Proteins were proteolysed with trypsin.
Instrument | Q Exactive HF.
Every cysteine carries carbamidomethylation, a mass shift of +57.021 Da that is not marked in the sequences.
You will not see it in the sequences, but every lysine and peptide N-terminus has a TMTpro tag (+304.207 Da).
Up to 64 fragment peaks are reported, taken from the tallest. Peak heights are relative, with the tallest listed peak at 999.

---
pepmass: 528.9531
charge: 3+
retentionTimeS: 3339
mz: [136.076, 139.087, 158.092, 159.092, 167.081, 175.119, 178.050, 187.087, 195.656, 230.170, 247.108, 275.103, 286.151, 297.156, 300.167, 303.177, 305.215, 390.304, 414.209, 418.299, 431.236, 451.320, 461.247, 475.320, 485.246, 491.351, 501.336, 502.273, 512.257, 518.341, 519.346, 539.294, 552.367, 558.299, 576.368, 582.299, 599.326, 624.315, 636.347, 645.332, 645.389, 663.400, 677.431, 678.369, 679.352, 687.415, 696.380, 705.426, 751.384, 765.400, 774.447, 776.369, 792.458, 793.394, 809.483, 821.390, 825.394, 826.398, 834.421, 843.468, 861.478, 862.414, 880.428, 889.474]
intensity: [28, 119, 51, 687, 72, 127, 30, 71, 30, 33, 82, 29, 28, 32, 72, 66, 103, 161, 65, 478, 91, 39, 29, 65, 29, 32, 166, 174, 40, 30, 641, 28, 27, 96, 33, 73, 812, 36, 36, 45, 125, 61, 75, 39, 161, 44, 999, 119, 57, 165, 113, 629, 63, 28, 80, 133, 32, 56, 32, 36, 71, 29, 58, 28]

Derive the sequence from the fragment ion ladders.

Charge 3+ and m/z 528.9531 put the neutral mass of the precursor at 1583.837 Da.

y ladder from the C-terminus, baseline water + proton = 19.018:
y1 175.119: +156.101 = R
y(n) 303.177: +128.058 = possibly Q, or A + G (order not shown)
y(n) 431.236: +128.059 = Q
y(n) 502.273: +71.037 = A
y(n) 599.326: +97.053 = P
y(n) 696.380: +97.054 = P
y(n) 793.394: +97.014 = N(-17.03)
y(n) 880.428: +87.034 = S
Difference between MH+ and the last y ion: 704.42 = a stretch of undetermined residues

b series, read from the N-terminus, beginning at a proton (1.007):
b1 418.299: +417.292 = L/I with the terminal +304.21
b2 519.346: +101.047 = T
b3 705.426: +186.080 = W
b4 792.458: +87.032 = S
b5 889.474: +97.016 = N(-17.03)

Sequence with mass gaps: LTWSN[Ammonia-loss]PPAQ[128.058]R. Any L could be I.

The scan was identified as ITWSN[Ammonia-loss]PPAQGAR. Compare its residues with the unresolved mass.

- GA: calculated 128.059, observed 128.058
Its calculated mass is 1583.838 Da, and the precursor gives 1583.837.

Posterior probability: 90%
Matched peaks:
m/z 158.092: y1-NH3
m/z 159.092: immonium W
m/z 175.119: y1
m/z 286.151: y3-NH3
m/z 297.156: int(PAQ)
m/z 300.167: y6²⁺
m/z 303.177: y3
m/z 305.215: cleaved tag
m/z 390.304: a1
m/z 414.209: y4-NH3
m/z 418.299: b1
m/z 431.236: y4
m/z 485.246: y5-NH3
m/z 491.351: a2
m/z 501.336: b2-H2O
m/z 502.273: y5
m/z 519.346: b2
m/z 582.299: y6-NH3
m/z 599.326: y6
m/z 677.431: a3
m/z 679.352: y7-NH3
m/z 687.415: b3-H2O
m/z 696.380: y7
m/z 705.426: b3
m/z 774.447: b4-H2O
m/z 776.369: y8-NH3
m/z 792.458: b4
m/z 793.394: y8
m/z 861.478: a5
m/z 862.414: y9-H2O
m/z 880.428: y9
m/z 889.474: b5